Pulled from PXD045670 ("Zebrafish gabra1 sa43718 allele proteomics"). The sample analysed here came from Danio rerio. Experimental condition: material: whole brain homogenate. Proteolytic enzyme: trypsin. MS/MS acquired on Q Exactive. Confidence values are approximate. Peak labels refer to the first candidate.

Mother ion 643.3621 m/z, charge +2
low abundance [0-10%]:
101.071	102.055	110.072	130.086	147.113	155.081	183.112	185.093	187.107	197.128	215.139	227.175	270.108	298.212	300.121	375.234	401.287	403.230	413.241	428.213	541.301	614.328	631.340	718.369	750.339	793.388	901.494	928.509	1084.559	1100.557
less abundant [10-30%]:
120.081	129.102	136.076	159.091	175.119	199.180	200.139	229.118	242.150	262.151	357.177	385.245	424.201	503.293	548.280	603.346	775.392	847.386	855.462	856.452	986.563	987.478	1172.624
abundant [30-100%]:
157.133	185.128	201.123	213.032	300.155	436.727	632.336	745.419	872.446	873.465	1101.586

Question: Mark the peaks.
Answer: 175.119 (y1+ +R), 262.151 (y2+ +S), 375.234 (y3+ +L), 503.293 (y4+ +Q), 632.336 (y5+ +E), 745.419 (y6+ +I), 986.563 (y8+ +LQ), 1101.586 (y9+ +D), 1172.624 (y10+ +A), 185.128 (b2+ +LA), 300.155 (b3+ +D), 413.241 (b4+ +L), 541.301 (b5+ +Q), 614.328 (y5-H2O+), 855.462 (y7-H2O+), 856.452 (y7-NH3+), 1084.559 (y9-NH3+), 157.133 (a2+), 385.245 (a4+), 183.112 (internal LS-H2O), 201.123 (internal LS), 229.118 (internal DL), 242.150 (internal LQ), 357.177 (internal DLQ), 428.213 (internal ADLQ), 101.071 (imm. Q), 102.055 (imm. E)

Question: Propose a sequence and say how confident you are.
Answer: LADLQIEQLSR
Confidence in the match: secure

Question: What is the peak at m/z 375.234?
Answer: m/z: 375.234 | Ion: y3+ | Description: the last 3 residues (LSR), charge 1+